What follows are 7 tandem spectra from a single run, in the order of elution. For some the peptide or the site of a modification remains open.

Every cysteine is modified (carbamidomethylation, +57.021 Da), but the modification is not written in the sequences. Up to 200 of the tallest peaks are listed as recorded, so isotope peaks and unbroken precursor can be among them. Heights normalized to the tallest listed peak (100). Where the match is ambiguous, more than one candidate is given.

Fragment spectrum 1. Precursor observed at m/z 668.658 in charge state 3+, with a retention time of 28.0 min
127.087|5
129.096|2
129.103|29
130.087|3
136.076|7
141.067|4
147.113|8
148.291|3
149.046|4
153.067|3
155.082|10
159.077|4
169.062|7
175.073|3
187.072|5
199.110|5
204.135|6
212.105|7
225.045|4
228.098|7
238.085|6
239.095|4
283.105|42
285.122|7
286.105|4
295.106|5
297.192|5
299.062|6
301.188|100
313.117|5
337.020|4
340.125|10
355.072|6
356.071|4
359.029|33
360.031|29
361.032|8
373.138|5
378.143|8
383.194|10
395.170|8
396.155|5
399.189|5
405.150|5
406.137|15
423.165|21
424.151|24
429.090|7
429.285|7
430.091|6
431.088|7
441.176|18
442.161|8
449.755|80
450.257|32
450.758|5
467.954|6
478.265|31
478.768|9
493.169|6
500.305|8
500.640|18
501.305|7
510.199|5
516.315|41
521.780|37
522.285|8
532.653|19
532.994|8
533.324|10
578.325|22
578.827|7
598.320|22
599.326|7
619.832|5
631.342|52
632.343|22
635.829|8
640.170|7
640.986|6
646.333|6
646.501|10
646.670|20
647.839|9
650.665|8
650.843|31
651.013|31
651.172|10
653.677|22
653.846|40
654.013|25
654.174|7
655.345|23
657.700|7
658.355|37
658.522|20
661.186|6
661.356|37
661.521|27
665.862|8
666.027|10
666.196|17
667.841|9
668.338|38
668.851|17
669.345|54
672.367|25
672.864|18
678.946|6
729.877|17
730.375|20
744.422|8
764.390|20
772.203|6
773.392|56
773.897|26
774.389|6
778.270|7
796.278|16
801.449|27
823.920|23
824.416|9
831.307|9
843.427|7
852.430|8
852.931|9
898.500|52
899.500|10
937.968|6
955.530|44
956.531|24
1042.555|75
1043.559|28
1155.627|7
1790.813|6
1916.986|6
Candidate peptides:
  EGNGTSN[Deamidated]STLSGPGLDSKPGK (almost certain)
Annotated peaks:
- int GP-CO, 127.09
- y1-H2O, 129.10
- y1-NH3, 130.09
- y1, 147.11
- int GP, 155.08
- a2, 159.08
- b2-H2O, 169.06
- b2, 187.07
- y2, 204.14
- int GPG, 212.11
- b3-H2O, 283.11
- y3, 301.19
- b4-H2O, 340.13
- int PGLD, 383.19
- y4, 429.29
- b5-H2O, 441.18
- b5-NH3, 442.16
- y9 2+, 449.76
- y9 2+ isotope, 450.26
- y9 2+ 2nd isotope, 450.76
- y10 2+, 478.27
- y10 2+ isotope, 478.77
- y5, 516.32
- y11 2+, 521.78
- y11 2+ isotope, 522.29
- y12 2+, 578.33
- y12 2+ isotope, 578.83
- int PGLDSK, 598.32
- int PGLDSK isotope, 599.33
- y6, 631.34
- y6 isotope, 632.34
- y14 2+, 672.37
- y14 2+ isotope, 672.86
- y15 2+, 729.88
- y15 2+ isotope, 730.38
- y7, 744.42
- y16-H2O 2+, 764.39
- y16 2+, 773.39
- y16 2+ isotope, 773.90
- y8, 801.45
- y17 2+, 823.92
- y17 2+ isotope, 824.42
- b9-H2O, 831.31
- y18-H2O 2+, 843.43
- y18 2+, 852.43
- y18 2+ isotope, 852.93
- y9, 898.50
- y9 isotope, 899.50
- y20 2+, 937.97
- y10, 955.53
- y10 isotope, 956.53
- y11, 1042.56
- y11 isotope, 1043.56
- y12, 1155.63

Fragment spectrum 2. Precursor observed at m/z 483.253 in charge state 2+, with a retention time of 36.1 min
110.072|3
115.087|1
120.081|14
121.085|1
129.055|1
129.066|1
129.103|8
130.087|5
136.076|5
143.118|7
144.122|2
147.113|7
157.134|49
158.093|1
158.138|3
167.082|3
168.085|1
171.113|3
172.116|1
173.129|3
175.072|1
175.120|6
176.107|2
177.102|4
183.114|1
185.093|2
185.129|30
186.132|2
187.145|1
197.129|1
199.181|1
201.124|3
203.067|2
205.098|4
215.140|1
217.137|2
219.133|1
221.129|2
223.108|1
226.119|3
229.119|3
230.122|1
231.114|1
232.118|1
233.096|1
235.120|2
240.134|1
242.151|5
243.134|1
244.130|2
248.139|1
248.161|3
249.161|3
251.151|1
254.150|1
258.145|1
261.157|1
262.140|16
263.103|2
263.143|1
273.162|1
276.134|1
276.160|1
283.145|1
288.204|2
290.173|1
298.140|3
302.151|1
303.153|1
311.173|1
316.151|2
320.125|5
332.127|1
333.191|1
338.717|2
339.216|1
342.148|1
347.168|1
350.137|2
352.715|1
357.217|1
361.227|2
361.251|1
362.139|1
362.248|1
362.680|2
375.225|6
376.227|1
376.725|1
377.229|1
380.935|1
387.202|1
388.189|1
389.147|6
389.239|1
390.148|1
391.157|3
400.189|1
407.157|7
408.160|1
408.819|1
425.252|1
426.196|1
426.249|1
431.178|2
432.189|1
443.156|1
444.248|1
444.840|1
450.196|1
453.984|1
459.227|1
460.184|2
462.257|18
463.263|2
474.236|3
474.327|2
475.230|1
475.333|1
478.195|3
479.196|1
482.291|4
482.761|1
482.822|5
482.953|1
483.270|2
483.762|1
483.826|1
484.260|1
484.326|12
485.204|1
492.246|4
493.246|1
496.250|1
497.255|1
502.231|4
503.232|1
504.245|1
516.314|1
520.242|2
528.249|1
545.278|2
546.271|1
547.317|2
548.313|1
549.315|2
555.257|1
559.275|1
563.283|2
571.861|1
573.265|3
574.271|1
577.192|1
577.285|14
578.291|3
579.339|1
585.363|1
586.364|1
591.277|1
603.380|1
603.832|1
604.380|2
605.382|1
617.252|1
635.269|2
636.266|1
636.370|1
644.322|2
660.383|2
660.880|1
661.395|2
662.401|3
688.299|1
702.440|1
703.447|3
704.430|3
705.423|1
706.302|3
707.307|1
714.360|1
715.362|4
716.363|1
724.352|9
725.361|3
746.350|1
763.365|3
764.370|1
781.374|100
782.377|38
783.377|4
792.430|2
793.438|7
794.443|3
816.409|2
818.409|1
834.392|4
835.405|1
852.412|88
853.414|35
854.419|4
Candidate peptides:
  IAGFDSIDK (almost certain)
Annotated peaks:
- F immonium, 120.08
- F immonium isotope, 121.09
- int AG, 129.07
- y1-H2O, 129.10
- y1-NH3, 130.09
- y1, 147.11
- a2, 157.13
- a2 isotope, 158.14
- int SI-CO, 173.13
- int DS-CO, 175.07
- int GF-CO, 177.10
- int SI-H2O, 183.11
- b2, 185.13
- b2 isotope, 186.13
- int SI, 201.12
- int DS, 203.07
- int GF, 205.10
- int ID, 229.12
- int ID isotope, 230.12
- b3, 242.15
- y2-H2O, 244.13
- y2, 262.14
- int FD, 263.10
- y2 isotope, 263.14
- int AGF, 276.13
- int DSI-H2O, 298.14
- int DSI, 316.15
- int GFD, 320.13
- int FDS-H2O, 332.13
- int FDS, 350.14
- y3-H2O, 357.22
- y6 2+, 362.68
- y3, 375.23
- y3 isotope, 376.23
- int GFDS, 407.16
- int GFDS isotope, 408.16
- int DSID, 431.18
- y4-H2O, 444.25
- y4, 462.26
- y4 isotope, 463.26
- b5, 504.25
- y5-H2O, 559.28
- a6, 563.28
- b6-H2O, 573.27
- b6-H2O isotope, 574.27
- y5, 577.29
- y5 isotope, 578.29
- b6, 591.28
- y6, 724.35
- y6 isotope, 725.36
- y7-H2O, 763.37
- y7-H2O isotope, 764.37
- y7, 781.37
- y7 isotope, 782.38
- y7 2nd isotope, 783.38
- y8, 852.41
- y8 isotope, 853.41
- y8 2nd isotope, 854.42

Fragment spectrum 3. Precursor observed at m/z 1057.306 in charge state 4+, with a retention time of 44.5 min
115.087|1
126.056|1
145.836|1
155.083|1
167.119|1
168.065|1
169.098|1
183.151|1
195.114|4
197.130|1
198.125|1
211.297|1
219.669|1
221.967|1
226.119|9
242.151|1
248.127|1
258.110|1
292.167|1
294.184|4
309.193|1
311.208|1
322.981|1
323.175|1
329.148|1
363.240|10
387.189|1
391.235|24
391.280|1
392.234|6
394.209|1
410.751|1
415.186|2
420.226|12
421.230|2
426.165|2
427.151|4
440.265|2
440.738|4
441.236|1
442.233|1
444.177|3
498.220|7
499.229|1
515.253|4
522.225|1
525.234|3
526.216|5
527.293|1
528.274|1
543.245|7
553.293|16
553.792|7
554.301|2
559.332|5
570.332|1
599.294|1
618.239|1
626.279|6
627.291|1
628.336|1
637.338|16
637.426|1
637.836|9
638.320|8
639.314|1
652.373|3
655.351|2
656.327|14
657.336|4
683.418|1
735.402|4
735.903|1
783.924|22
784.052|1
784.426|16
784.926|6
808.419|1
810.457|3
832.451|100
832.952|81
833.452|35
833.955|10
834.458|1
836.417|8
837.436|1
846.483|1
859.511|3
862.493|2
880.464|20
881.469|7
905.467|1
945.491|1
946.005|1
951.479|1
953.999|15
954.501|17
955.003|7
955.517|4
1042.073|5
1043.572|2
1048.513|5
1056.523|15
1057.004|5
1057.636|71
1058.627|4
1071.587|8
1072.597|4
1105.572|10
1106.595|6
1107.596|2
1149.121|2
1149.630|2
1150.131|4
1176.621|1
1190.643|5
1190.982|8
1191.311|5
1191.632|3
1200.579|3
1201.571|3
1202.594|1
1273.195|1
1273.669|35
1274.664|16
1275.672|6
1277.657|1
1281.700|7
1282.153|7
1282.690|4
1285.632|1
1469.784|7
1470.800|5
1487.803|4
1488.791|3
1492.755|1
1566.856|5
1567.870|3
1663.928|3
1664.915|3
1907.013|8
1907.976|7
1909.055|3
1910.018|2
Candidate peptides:
  QAEDVLPPTSDQPLPDTKPLPPPQPPPVPAPQPQQSPAPR with an M+1 precursor (more likely than not)
  QAEDVLPPTSDQ[Deamidated]PLPDTKPLPPPQPPPVPAPQPQQSPAPR (less likely)
  QAEDVLPPTSDQPLPDTKPLPPPQ[Deamidated]PPPVPAPQPQQSPAPR (less likely)
Annotated peaks (top candidate):
- int PP-CO, 167.12
- int PA, 169.10
- int PP, 195.11
- int PV, 197.13
- int QP-CO, 198.13
- int QP, 226.12
- int PPP, 292.17
- int PPV, 294.18
- int PPQ, 323.18
- b3, 329.15
- int PPPV, 391.24
- int PAPQ, 394.21
- int AEDV, 415.19
- int PPPQ, 420.23
- int PPPQ isotope, 421.23
- b4-H2O, 426.17
- b4-NH3, 427.15
- y4, 440.27
- y8 2+, 440.74
- y8 2+ isotope, 441.24
- int PDTK, 442.23
- b4, 444.18
- int PPTSD, 498.22
- b5-H2O, 525.23
- b5-NH3, 526.22
- y5, 527.29
- b5, 543.25
- y10 2+, 553.29
- y10 2+ isotope, 553.79
- int PPTSDQ, 626.28
- y12-H2O 2+, 628.34
- y12 2+, 637.34
- y12 2+ isotope, 637.84
- b6-H2O, 638.32
- int PLPDTK, 652.37
- y6, 655.35
- b6, 656.33
- b6 isotope, 657.34
- y14 2+, 735.40
- y14 2+ isotope, 735.90
- y15 2+, 783.92
- y15 2+ isotope, 784.43
- y15 2+ 2nd isotope, 784.93
- y16 2+, 832.45
- y16 2+ isotope, 832.95
- y16 2+ 2nd isotope, 833.45
- y16 2+ 3rd isotope, 833.96
- y8, 880.46
- y8 isotope, 881.47
- b9, 951.48
- y20 2+, 1042.07
- y10, 1105.57
- y11, 1176.62
- y34 3+, 1190.64
- y34 3+ isotope, 1190.98
- y34 3+ 2nd isotope, 1191.31
- y12, 1273.67
- y12 isotope, 1274.66
- y12 2nd isotope, 1275.67
- y14, 1469.78
- y14 isotope, 1470.80
- y15, 1566.86
- y15 isotope, 1567.87
- y16, 1663.93

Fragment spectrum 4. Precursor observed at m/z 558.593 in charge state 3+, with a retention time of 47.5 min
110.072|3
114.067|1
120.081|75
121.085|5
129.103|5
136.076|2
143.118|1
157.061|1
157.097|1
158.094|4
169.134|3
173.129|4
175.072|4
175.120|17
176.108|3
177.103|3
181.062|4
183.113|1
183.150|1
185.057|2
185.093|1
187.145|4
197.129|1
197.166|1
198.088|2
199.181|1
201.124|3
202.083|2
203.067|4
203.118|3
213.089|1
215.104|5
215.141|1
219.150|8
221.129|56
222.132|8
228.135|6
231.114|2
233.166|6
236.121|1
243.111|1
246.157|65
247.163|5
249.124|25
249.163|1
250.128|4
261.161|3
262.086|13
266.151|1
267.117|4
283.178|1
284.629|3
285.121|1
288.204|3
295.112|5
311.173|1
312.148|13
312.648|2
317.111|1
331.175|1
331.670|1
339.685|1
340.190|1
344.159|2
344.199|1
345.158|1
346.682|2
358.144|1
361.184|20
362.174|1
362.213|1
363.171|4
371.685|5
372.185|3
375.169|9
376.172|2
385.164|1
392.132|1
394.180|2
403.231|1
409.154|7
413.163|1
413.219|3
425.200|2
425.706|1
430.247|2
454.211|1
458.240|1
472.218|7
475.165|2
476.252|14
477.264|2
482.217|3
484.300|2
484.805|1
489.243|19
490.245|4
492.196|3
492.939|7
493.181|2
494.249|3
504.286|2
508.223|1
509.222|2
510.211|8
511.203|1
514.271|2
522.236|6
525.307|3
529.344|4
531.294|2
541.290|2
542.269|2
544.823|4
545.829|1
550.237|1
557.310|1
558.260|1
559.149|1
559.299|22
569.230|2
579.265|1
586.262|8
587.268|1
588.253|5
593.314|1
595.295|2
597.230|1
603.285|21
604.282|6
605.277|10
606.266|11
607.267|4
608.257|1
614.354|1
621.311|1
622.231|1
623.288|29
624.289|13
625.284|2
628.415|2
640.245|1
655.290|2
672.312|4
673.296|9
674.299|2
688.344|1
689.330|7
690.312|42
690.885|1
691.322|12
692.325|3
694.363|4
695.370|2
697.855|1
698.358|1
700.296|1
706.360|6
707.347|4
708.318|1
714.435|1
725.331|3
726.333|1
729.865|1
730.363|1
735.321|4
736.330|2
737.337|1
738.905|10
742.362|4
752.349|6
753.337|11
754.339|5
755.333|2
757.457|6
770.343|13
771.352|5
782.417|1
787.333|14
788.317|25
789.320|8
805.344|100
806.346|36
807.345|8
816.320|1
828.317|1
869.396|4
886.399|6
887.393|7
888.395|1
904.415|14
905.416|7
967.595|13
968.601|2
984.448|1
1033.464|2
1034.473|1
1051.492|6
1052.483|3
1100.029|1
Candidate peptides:
  TFLNM[Oxidation]FVDSNQDAR (almost certain)
Annotated peaks:
- F immonium, 120.08
- F immonium isotope, 121.09
- y1-NH3, 158.09
- int DS-CO, 175.07
- y1, 175.12
- int DS-H2O, 185.06
- int SN, 202.08
- int DS, 203.07
- int VD, 215.10
- a2, 221.13
- a2 isotope, 222.13
- int LN, 228.14
- b2-H2O, 231.11
- int FL-CO, 233.17
- y4-H2O 2+, 236.12
- int NQ, 243.11
- y2, 246.16
- y2 isotope, 247.16
- b2, 249.12
- b2 isotope, 250.13
- int FL, 261.16
- int NM[Oxidation], 262.09
- int M[Oxidation]F-CO, 267.12
- int M[Oxidation]F, 295.11
- int DSN, 317.11
- y3-NH3, 344.16
- b3-H2O, 344.20
- y3, 361.18
- int FVD, 362.17
- b3, 362.21
- int LNM[Oxidation], 375.17
- int LNM[Oxidation] isotope, 376.17
- int M[Oxidation]FV, 394.18
- int NM[Oxidation]F, 409.15
- b4-H2O, 458.24
- y4-NH3, 472.22
- b4, 476.25
- y4, 489.24
- y4 isotope, 490.25
- int NM[Oxidation]FV, 508.22
- int FLNM[Oxidation], 522.24
- y5-NH3, 586.26
- y5-NH3 isotope, 587.27
- a5, 595.30
- y5, 603.29
- b5-H2O, 605.28
- b5-NH3, 606.27
- b5-NH3 isotope, 607.27
- b5, 623.29
- b5 isotope, 624.29
- y6-H2O, 672.31
- y6-NH3, 673.30
- y6-NH3 isotope, 674.30
- y6, 690.31
- y6 isotope, 691.32
- y6 2nd isotope, 692.33
- b6-CH4SO, 706.36
- b6-H2O, 752.35
- b6-NH3, 753.34
- b6-NH3 isotope, 754.34
- y7-H2O, 787.33
- y7-NH3, 788.32
- y7-NH3 isotope, 789.32
- y7, 805.34
- y7 isotope, 806.35
- y7 2nd isotope, 807.35
- y8-H2O, 886.40
- y8-NH3, 887.39
- y8-NH3 isotope, 888.40
- y8, 904.42
- y8 isotope, 905.42
- b8, 984.45
- y9-H2O, 1033.46
- y9-H2O isotope, 1034.47
- y9, 1051.49

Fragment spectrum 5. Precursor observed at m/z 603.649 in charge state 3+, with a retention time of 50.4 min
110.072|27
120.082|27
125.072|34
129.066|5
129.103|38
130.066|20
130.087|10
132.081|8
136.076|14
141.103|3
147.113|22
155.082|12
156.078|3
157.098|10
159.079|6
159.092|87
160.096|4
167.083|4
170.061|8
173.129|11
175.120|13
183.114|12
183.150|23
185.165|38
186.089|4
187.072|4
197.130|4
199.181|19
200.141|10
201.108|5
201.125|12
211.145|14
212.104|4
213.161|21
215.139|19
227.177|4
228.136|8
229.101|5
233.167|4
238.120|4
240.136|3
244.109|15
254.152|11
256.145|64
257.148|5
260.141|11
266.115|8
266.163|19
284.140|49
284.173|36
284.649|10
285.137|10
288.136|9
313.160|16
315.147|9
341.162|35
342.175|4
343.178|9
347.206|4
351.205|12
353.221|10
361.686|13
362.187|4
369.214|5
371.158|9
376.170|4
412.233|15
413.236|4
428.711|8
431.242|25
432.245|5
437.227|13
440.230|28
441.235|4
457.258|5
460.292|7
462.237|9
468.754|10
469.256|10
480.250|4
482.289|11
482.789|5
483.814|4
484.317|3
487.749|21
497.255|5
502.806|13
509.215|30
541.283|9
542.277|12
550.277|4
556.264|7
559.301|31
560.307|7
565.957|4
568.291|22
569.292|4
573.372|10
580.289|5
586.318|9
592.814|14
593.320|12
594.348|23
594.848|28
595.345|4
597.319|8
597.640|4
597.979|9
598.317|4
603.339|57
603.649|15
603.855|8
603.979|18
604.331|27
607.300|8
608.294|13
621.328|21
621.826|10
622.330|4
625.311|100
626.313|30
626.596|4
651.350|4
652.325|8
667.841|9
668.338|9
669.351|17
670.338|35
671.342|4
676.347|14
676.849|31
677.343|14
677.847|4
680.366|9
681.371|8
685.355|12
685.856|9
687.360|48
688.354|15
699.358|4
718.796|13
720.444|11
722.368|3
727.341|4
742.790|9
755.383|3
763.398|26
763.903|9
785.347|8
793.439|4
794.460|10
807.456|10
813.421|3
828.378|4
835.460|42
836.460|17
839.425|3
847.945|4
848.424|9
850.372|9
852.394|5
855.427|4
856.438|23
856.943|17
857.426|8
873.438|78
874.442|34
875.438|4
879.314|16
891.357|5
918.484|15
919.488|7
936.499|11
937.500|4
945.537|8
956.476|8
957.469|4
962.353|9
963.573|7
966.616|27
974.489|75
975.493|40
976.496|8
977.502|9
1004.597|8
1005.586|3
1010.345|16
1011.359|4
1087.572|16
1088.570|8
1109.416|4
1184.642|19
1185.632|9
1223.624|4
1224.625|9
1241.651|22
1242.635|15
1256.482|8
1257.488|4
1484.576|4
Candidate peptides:
  PWGVQGPLTWQQFHK (almost certain)
Annotated peaks:
- H immonium, 110.07
- F immonium, 120.08
- y1-H2O, 129.10
- y1-NH3, 130.09
- y1, 147.11
- int GP, 155.08
- int GV, 157.10
- W immonium, 159.09
- W immonium isotope, 160.10
- int PL-CO, 183.15
- int QG, 186.09
- int LT-H2O, 197.13
- int VQ-CO, 200.14
- int PL, 211.15
- int LT, 215.14
- int VQ, 228.14
- int WG, 244.11
- a2, 256.15
- a2 isotope, 257.15
- int TW-CO, 260.14
- y2-H2O, 266.16
- b2, 284.14
- y2, 284.17
- int FH, 285.14
- int TW, 288.14
- int WQ, 315.15
- b3, 341.16
- int WGV, 343.18
- int GPLT, 369.21
- a4, 412.23
- a4 isotope, 413.24
- y6-NH3 2+, 428.71
- y3, 431.24
- y3 isotope, 432.25
- y6 2+, 437.23
- b4, 440.23
- b4 isotope, 441.24
- y7 2+, 487.75
- y4-NH3, 542.28
- b5-H2O, 550.28
- y4, 559.30
- y4 isotope, 560.31
- b5, 568.29
- b5 isotope, 569.29
- y9 2+, 592.81
- y9 2+ isotope, 593.32
- a6, 597.32
- precursor-H2O 3+, 597.64
- precursor-NH3 3+, 597.98
- precursor-NH3 3+ isotope, 598.32
- precursor 3+, 603.65
- precursor 3+ isotope, 603.98
- b6-H2O, 607.30
- y10 2+, 621.33
- y10 2+ isotope, 621.83
- y10 2+ 2nd isotope, 622.33
- b6, 625.31
- b6 isotope, 626.31
- y5-NH3, 670.34
- y5-NH3 isotope, 671.34
- y11-H2O 2+, 676.35
- y11-NH3 2+, 676.85
- y11 2+, 685.36
- y11 2+ isotope, 685.86
- y5, 687.36
- b7, 722.37
- y13 2+, 763.40
- y13 2+ isotope, 763.90
- y14 2+, 856.44
- y14 2+ isotope, 856.94
- y6, 873.44
- y6 isotope, 874.44
- y6 2nd isotope, 875.44
- b9-H2O, 918.48
- b9-H2O isotope, 919.49
- b9, 936.50
- b9 isotope, 937.50
- y7-H2O, 956.48
- y7, 974.49
- y7 isotope, 975.49
- y7 2nd isotope, 976.50
- y7 3rd isotope, 977.50
- y8, 1087.57
- y8 isotope, 1088.57
- y10-H2O, 1223.62
- y10-NH3, 1224.63
- y10, 1241.65

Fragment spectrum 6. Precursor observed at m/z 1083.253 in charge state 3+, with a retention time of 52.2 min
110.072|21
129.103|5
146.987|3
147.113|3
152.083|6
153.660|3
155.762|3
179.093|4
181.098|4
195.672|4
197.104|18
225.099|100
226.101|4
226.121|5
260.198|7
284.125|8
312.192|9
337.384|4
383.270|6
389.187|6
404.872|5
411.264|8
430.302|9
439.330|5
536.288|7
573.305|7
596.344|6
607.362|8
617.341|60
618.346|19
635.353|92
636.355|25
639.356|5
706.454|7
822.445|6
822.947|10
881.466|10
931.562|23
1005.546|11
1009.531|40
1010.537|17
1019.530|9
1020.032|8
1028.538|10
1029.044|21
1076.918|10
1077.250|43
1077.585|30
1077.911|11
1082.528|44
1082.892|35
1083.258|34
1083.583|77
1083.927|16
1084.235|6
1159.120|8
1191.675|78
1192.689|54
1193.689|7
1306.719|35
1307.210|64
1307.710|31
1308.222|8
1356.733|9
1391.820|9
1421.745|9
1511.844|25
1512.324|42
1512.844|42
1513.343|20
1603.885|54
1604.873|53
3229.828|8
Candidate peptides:
  HSPTLVPTATKPDAVQ[Deamidated]PDSLPYPQYLAVIK (about even)
  HSPTLVPTATKPDAVQPDSLPYPQYLAVIK with an M+1 precursor (about even)
Deamidation and a 13C precursor both add about 1 Da.
Annotated peaks (top candidate):
- H immonium, 110.07
- y1-H2O, 129.10
- y1, 147.11
- a2, 197.10
- b2, 225.10
- b2 isotope, 226.10
- int PQ, 226.12
- y2, 260.20
- int PDA, 284.13
- int PTL, 312.19
- int PTLV, 411.26
- y4, 430.30
- b5, 536.29
- int PQYLA, 573.31
- y10 2+, 596.34
- a6, 607.36
- b6-H2O, 617.34
- b6-H2O isotope, 618.35
- b6, 635.35
- b6 isotope, 636.36
- y6, 706.45
- b16 2+, 822.95
- y8, 931.56
- b10, 1005.55
- y18 2+, 1009.53
- b20 2+, 1029.04
- precursor-H2O 3+, 1077.25
- precursor-H2O 3+ isotope, 1077.59
- precursor-H2O 3+ 2nd isotope, 1077.91
- y10, 1191.68
- y10 isotope, 1192.69
- y10 2nd isotope, 1193.69
- y24 2+, 1307.21
- y24 2+ isotope, 1307.71
- y24 2+ 2nd isotope, 1308.22
- y25 2+, 1356.73
- y12, 1391.82
- y28 2+, 1512.32
- y14, 1603.89

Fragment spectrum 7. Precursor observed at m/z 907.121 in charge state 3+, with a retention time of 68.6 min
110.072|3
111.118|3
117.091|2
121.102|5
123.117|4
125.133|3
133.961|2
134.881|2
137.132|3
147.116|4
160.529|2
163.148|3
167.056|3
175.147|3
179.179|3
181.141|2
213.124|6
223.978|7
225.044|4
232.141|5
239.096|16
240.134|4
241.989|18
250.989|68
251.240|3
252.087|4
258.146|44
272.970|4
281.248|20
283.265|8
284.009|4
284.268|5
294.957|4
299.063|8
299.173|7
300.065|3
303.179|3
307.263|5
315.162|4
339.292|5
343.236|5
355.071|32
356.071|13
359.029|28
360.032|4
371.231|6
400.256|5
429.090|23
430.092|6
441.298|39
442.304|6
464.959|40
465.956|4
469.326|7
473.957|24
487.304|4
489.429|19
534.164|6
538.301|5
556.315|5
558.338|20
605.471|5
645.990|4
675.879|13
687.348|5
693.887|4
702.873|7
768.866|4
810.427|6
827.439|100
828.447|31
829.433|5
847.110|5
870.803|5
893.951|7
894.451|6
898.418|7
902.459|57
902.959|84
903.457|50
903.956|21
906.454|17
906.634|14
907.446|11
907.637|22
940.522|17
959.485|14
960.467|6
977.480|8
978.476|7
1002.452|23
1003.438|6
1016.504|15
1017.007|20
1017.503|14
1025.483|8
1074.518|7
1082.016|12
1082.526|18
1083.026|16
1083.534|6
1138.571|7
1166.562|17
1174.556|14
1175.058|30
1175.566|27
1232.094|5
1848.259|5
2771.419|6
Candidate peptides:
  SGLLGQMNNPSTNGVNGHLPGDALAAGR with an M+1 precursor (highly likely)
Annotated peaks:
- H immonium, 110.07
- y2, 232.14
- b3-H2O, 240.13
- b3, 258.15
- int LGQ, 299.17
- y3, 303.18
- a4, 343.24
- b4, 371.23
- y5, 487.30
- b6-H2O, 538.30
- b6, 556.32
- y6, 558.34
- b7, 687.35
- y15 2+, 702.87
- y17 2+, 810.43
- y9, 827.44
- y9 isotope, 828.45
- y19-NH3 2+, 893.95
- y19-NH3 2+ isotope, 894.45
- b9-NH3, 898.42
- y19 2+, 902.46
- y19 2+ isotope, 902.96
- y19 2+ 2nd isotope, 903.46
- y19 2+ 3rd isotope, 903.96
- y10, 940.52
- y20 2+, 959.49
- y21 2+, 1016.50
- y21 2+ isotope, 1017.01
- y21 2+ 2nd isotope, 1017.50
- y22 2+, 1082.02
- y22 2+ isotope, 1082.53
- y22 2+ 2nd isotope, 1083.03
- y22 2+ 3rd isotope, 1083.53
- y24 2+, 1174.56
- y24 2+ isotope, 1175.06
- y24 2+ 2nd isotope, 1175.57

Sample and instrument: organism=Homo sapiens. The enzyme used for digestion was trypsin. Fragmentation type: HCD.